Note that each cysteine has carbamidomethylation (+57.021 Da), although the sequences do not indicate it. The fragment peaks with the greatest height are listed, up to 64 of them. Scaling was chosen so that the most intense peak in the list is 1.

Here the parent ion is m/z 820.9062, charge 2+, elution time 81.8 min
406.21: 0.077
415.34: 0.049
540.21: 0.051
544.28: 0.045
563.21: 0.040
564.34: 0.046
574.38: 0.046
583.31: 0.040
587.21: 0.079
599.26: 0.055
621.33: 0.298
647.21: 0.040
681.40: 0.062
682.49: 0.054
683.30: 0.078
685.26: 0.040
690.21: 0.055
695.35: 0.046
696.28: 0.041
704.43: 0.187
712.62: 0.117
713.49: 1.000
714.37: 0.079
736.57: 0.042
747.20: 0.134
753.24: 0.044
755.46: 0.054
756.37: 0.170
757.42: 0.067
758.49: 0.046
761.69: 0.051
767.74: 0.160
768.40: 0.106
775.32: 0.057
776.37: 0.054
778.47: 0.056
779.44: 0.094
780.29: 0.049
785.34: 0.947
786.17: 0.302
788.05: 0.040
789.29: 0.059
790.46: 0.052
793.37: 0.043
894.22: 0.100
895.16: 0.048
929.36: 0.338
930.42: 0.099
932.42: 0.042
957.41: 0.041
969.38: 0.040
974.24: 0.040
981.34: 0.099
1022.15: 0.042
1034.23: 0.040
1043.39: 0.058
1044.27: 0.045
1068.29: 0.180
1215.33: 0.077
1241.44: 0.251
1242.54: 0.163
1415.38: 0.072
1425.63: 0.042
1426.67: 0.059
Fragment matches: 685.26 = y(6), 929.36 = y(8), 1241.44 = y(11), 621.33 = y(11)(2+), 1425.63 = y(13), 713.49 = y(13)(2+), 704.43 = y(13)-H2O(2+), 695.35 = b(7)-NH3, 930.42 = y(8) isotope, 1242.54 = y(11) isotope
Call: TNPSPTNPFSSDLQK[+8.0142] (0.55) or another sequence or form (0.45)
Neutral mass: 1639.798 Da

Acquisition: Source organism: Homo sapiens. Proteolysis: trypsin. These are CID spectra acquired on LTQ Orbitrap Velos. Fragment m/z values are accurate only to about 0.5.